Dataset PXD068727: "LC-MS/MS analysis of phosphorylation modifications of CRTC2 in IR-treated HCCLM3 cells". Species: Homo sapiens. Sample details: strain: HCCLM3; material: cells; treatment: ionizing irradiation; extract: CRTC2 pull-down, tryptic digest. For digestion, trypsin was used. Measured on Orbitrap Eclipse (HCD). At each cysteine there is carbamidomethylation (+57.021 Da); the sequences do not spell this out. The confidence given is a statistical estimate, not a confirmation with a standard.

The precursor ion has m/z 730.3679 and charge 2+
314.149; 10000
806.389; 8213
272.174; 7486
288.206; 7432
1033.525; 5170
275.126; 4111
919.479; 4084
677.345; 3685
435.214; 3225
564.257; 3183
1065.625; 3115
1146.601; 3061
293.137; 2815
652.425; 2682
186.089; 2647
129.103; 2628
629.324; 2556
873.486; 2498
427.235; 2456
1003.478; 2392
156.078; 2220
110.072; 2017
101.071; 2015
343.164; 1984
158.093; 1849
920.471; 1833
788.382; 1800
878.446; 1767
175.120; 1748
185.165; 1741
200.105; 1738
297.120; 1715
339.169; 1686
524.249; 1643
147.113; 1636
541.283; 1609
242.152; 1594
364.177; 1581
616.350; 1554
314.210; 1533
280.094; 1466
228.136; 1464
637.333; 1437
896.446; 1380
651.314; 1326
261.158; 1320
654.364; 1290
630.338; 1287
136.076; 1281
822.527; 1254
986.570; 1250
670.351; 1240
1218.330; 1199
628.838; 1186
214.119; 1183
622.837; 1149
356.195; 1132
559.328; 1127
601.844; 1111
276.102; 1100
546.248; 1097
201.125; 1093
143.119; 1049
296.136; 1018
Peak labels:
101.07  immonium Q
110.07  immonium H
156.08  y1
158.09  a2
186.09  b2
200.11  internal-AQ
228.14  internal-LN
242.15  internal-QL
275.13  y2-H2O
293.14  y2
296.14  b3-H2O
297.12  b3-NH3
314.15  b3
339.17  y6++
356.20  internal-QLN
364.18  y3
427.24  b4
435.21  y4
524.25  b5-NH3
541.28  b5
546.25  y5-H2O
564.26  y5
628.84  y11-H2O++
629.32  y11-NH3++
637.33  b6-NH3
654.36  b6
677.35  y6
788.38  y7-H2O
806.39  y7
919.48  y8
1033.53  y9
1146.60  y10
Peptide: NAQLNIELEAAHH [confident, 99%]
Mods: none
Formula: C62H98N20O21
Calculated mass: 1458.7215 Da
Bond coverage: 11 of 12
From protein: Nicotinamide phosphoribosyltransferase (NAMPT, P43490)
Neutral mass: 1458.721 Da